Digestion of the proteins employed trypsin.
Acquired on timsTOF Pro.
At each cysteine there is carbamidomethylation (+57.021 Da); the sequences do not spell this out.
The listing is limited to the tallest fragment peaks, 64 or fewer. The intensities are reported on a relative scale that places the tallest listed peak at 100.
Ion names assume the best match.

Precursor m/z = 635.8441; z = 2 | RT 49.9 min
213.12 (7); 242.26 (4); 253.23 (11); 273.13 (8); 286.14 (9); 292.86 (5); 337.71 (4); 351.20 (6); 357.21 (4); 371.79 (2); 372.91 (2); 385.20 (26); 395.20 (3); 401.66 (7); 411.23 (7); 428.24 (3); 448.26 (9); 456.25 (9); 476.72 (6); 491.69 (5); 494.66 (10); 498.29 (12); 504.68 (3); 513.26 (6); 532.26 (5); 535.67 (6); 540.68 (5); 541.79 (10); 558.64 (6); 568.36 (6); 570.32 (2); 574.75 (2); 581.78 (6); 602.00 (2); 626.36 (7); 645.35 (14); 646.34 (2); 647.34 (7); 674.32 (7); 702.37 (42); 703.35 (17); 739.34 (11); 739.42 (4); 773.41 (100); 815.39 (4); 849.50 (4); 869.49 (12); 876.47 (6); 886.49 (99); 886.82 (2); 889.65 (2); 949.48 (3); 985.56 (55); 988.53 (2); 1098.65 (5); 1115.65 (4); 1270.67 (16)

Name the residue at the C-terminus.
Arginine, written R.

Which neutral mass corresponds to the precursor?
With 1.00728 as the proton mass, (m/z − 1.00728) × 2 = 1269.674 Da.

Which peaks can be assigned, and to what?
y3 at 395.20; y4 at 532.26; y5 at 645.35; y6 at 702.37; y7 at 773.41; y8 at 886.49; y9 at 985.56; y10 at 1098.65; b3 at 286.14; b4 at 385.20; b5 at 498.29; b7 at 626.36; b8 at 739.42

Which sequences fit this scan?
- GDIVLAGLHYGR [very strong, 99%]

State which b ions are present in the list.
b3, b4, b5, b7 and b8.

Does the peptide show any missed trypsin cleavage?
No, none.